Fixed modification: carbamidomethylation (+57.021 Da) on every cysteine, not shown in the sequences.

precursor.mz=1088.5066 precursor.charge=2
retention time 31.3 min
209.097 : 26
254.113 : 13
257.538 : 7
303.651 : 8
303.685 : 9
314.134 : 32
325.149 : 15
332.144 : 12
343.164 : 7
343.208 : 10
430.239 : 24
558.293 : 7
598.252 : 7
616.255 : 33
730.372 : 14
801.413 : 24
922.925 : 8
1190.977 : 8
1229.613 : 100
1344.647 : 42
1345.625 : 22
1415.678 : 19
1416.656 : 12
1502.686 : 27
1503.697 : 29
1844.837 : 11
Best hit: [Acetyl]-STTPSSASADPTTEATAQSPAR, probability 90%
Modified residues: acetylation on the N-terminus
Elemental formula: C87H142N26O39
Theoretical neutral mass: 2174.9927 Da
Precursor error: +2.7 ppm
Intensity explained: 68%
Cleavages seen: 10 of 21
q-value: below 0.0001
Measured neutral mass: 2174.999 Da
What each peak is: 314.13: b3-H2O; 332.14: b3; 343.21: y3; 430.24: y4; 558.29: y5; 730.37: y7; 801.41: y8; 922.93: y19^2; 1229.61: y12; 1344.65: y13; 1415.68: y14; 1502.69: y15; 1503.70: y15 iso1; 1844.84: y19

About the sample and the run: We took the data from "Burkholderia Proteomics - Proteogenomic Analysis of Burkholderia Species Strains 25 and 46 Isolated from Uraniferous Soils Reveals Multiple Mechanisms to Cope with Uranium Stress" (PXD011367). Derived from Burkholderia sp. H5.7(2011). Proteolytic enzyme: trypsin. Run on Q Exactive.